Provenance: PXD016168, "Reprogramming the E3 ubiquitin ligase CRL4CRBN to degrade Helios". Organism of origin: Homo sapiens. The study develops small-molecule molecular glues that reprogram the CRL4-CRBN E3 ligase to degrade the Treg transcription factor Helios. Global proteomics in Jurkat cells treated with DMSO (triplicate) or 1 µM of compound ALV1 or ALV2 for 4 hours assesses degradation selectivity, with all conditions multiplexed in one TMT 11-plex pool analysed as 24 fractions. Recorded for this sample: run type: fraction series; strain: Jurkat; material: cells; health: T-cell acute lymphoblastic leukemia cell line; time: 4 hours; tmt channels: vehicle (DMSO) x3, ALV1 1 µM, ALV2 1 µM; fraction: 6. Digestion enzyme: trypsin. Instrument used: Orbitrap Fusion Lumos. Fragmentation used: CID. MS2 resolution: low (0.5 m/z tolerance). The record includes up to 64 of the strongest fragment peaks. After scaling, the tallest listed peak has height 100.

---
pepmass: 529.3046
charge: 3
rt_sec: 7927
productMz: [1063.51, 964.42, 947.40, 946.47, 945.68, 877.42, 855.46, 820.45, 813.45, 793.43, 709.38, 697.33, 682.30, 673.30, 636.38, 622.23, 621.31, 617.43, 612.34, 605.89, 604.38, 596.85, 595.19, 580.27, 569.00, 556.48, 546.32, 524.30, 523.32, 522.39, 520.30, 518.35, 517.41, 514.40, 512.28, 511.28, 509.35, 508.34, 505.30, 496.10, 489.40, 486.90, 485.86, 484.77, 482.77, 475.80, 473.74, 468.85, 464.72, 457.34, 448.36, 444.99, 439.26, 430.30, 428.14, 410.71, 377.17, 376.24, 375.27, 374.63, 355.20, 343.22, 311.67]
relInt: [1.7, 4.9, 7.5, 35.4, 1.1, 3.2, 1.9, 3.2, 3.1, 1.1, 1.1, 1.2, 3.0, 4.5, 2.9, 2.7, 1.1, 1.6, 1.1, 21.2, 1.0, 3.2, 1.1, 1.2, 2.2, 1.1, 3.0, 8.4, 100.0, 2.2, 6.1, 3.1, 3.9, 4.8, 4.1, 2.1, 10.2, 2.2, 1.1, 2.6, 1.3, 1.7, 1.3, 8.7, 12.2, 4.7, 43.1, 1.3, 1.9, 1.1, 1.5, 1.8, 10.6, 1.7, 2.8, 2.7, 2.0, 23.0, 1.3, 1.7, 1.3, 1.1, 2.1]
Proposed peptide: [TMT6plex]-IGSGEFGSVFK[TMT6plex]
Confidence in the match: 0.99
Also possible: none found
Mods: a TMT 6/10/11-plex tag on the N-terminus and a TMT 6/10/11-plex tag on K11; Molecular formula: C68[13C]8H118N14[15N]2O20; Monoisotopic mass: 1584.8917 Da; Precursor mass error: +0.1 ppm; Explained intensity: 72%; Bonds covered: 6 of 10; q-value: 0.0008; Species: Homo sapiens; Stretches of unproven order: I1-E5
Fragment ions: 311.67 (y3++), 376.24 (y1), 377.17 (y1 isotope), 410.71 (b6++), 439.26 (b7++), 473.74 (b8-H2O++), 482.77 (b8++), 523.32 (y2), 524.30 (y2 isotope), 596.85 (b10-H2O++), 605.89 (b10++), 673.30 (b5), 820.45 (b6), 877.42 (b7), 946.47 (b8-H2O), 947.40 (b8-H2O isotope), 964.42 (b8)